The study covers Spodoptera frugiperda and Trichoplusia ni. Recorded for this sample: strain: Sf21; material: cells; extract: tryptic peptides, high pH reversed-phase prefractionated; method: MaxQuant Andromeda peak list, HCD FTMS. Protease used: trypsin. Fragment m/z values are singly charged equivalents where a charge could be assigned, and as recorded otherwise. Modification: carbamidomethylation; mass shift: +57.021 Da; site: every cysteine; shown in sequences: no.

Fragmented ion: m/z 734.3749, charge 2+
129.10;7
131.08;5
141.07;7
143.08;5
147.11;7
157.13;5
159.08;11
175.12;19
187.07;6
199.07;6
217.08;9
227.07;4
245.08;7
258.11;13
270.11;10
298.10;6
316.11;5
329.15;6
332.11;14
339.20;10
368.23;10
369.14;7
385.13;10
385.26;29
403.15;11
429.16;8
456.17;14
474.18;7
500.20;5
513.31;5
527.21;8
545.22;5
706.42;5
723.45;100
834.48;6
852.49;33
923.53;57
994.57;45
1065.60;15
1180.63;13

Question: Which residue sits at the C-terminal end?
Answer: R, that is, arginine.

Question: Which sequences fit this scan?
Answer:
* ASEDAAAEPLQPLR | 99%

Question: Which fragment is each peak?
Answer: 131.08 a2, 141.07 b2-H2O, 143.08 int AA, 159.08 b2, 175.12 y1, 187.07 int DA, 199.07 int SE-H2O, 217.08 int SE, 227.07 int ED-H2O, 245.08 int ED, 258.11 int DAA, 270.11 b3-H2O, 298.10 int EDA-H2O, 316.11 int EDA, 329.15 int DAAA, 332.11 int SED, 339.20 int PLQ, 368.23 y3-NH3, 385.13 b4-H2O, 385.26 y3, 403.15 b4, 456.17 b5-H2O, 474.18 b5, 513.31 y4, 527.21 b6-H2O, 545.22 b6, 706.42 y6-NH3, 723.45 y6, 834.48 y7-H2O, 852.49 y7, 923.53 y8, 994.57 y9, 1065.60 y10, 1180.63 y11

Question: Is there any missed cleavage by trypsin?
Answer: No missed sites.

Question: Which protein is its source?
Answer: Tyrosine-protein kinase receptor (LOC118270523, A0A9R0DWM3, Spodoptera frugiperda), residues 1409 to 1422 (other genes whose proteins hold it: 1).

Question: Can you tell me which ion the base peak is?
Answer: m/z 723.45: y6, the last 6 residues (PLQPLR), charge 1+.

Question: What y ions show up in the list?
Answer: y1, y3, y4, y6, y7, y8, y9, y10 and y11.